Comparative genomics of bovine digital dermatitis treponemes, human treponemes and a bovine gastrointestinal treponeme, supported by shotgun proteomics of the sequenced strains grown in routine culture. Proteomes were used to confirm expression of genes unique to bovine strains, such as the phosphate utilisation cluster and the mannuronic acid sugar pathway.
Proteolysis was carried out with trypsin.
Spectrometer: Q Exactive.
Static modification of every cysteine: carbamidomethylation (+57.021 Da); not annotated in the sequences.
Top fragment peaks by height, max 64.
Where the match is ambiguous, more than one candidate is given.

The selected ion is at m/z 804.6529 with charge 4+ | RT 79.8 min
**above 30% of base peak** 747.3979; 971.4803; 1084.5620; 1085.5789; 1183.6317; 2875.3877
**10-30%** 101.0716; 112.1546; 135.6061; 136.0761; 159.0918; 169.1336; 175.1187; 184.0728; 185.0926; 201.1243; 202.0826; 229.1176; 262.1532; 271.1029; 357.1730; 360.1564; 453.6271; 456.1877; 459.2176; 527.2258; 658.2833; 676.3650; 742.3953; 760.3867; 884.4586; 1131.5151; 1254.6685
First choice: QTGWAMLASNSVQEVMDLAVISHAATLESR
Estimated probability: 90%
PTMs: none
Theoretical neutral mass: 3214.5751 Da
Order not shown by the fragments: Q1-L18, A25-E28
Fragment assignments:
101.07	a1
159.09	imm. W
175.12	y1
184.07	SN-H2O internal
201.12	IS internal
202.08	SN internal
229.12	EV internal
262.15	y2
357.17	VQE internal
360.16	EVM internal
456.19	b4-NH3
527.23	b5-NH3
676.37	y6
747.40	y7
884.46	y8
971.48	y9
1084.56	y10
1183.63	y11
1254.67	y12